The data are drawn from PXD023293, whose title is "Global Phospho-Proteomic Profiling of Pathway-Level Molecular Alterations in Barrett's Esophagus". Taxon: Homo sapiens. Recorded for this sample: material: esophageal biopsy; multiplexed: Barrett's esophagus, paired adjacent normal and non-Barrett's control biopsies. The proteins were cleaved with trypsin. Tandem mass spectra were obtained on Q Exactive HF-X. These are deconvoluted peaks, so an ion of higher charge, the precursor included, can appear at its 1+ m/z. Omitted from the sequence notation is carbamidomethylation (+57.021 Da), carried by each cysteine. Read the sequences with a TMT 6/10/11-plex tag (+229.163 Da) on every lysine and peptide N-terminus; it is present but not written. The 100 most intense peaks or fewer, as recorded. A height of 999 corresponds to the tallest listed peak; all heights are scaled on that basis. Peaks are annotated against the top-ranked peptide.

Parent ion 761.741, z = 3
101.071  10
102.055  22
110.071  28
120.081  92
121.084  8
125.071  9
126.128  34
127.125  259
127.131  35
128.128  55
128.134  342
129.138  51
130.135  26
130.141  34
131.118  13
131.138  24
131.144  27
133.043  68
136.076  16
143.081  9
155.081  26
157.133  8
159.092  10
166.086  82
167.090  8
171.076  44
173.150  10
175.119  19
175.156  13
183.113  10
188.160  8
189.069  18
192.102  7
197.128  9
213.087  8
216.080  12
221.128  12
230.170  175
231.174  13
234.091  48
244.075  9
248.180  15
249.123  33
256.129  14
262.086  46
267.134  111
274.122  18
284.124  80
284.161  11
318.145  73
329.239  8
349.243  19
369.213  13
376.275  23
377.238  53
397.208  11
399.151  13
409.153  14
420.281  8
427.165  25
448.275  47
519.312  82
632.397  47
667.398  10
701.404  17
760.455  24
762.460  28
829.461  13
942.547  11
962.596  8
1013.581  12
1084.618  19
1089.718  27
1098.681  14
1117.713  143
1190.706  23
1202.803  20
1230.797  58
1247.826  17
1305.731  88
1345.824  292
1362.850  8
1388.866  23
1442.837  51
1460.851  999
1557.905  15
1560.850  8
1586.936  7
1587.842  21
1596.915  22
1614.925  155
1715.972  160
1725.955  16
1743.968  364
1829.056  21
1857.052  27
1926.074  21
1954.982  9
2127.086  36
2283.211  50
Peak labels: 166.086 -> y1 +F; 267.134 -> y2 +T; 427.165 -> y3 +C; 377.238 -> b1 +F; 448.275 -> b2 +A; 519.312 -> b3 +A; 632.397 -> b4 +L; 1117.713 -> b6 +QK; 1230.797 -> b7 +L; 1345.824 -> b8 +D; 1460.851 -> b9 +D; 1557.905 -> b10 +P; 1614.925 -> b11 +G; 1743.968 -> b12 +E; 1857.052 -> b13 +I; 249.123 -> y2-18; 409.153 -> y3-18; 1442.837 -> b9-18; 1596.915 -> b11-18; 1725.955 -> b12-18; 349.243 -> a1; 420.281 -> a2; 1089.718 -> a6; 1202.803 -> a7; 1586.936 -> a11; 1715.972 -> a12; 1829.056 -> a13; 2283.211 -> parent; 143.081 -> internal-AA; 155.081 -> internal-PG; 213.087 -> internal-DP; 234.091 -> internal-CT-28; 244.075 -> internal-CT-18; 262.086 -> internal-CT; 274.122 -> internal-IC; 284.124 -> internal-PGE; 397.208 -> internal-PGEI; 399.151 -> internal-DPGE; 701.404 -> internal-KLDD; 101.071 -> Imm-Q; 102.055 -> Imm-E; 120.081 -> Imm-F; 133.043 -> Imm-C(cam); 230.170 -> intact tag; 126.128 -> reporter; 127.125 -> reporter; 127.131 -> reporter; 128.128 -> reporter; 128.134 -> reporter; 129.138 -> reporter; 130.135 -> reporter; 130.141 -> reporter; 131.138 -> reporter; 131.144 -> reporter; 121.084 -> Imm-F isotope; 167.090 -> y1 isotope; 231.174 -> intact tag isotope
Candidate: FAALQKLDDPGEICTF
Est. probability: 0.99
Modified residues: only the fixed ones